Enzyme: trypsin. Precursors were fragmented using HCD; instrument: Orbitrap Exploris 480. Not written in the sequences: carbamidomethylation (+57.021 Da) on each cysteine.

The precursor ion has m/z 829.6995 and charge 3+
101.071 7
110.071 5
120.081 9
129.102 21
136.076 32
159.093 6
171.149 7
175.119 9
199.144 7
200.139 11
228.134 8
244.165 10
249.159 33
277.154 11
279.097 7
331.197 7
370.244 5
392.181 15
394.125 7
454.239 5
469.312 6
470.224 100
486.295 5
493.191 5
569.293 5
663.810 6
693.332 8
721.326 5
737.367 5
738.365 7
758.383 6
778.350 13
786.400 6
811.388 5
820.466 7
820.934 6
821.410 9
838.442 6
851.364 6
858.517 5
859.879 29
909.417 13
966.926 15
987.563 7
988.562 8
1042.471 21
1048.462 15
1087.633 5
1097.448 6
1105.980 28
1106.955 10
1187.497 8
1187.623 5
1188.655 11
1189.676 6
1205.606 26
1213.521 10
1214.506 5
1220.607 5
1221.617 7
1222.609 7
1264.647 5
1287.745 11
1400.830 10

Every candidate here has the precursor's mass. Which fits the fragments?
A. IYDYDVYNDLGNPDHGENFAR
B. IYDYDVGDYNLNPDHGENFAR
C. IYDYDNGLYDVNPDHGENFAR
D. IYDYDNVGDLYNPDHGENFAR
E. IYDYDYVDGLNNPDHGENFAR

A, namely IYDYDVYNDLGNPDHGENFAR. b and y ions with a match: 14 for A, 11 for B, 10 for C, 10 for D and 11 for E.

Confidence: 0.99
Fragment matches:
175.119: y1+
693.332: y6+
1042.471: y9+
663.810: y12++
721.326: y13++
778.350: y14++
859.879: y15++
909.417: y16++
966.926: y17++
1048.462: y18++
1105.980: y19++
1187.497: y20++
277.154: b2+
392.181: b3+
851.364: y15-NH3++
1097.448: y19-NH3++
249.159: a2+
279.097: int(YD)
394.125: int(DYD)
493.191: int(DYDV)
110.071: imm(H)
120.081: imm(F)
136.076: imm(Y)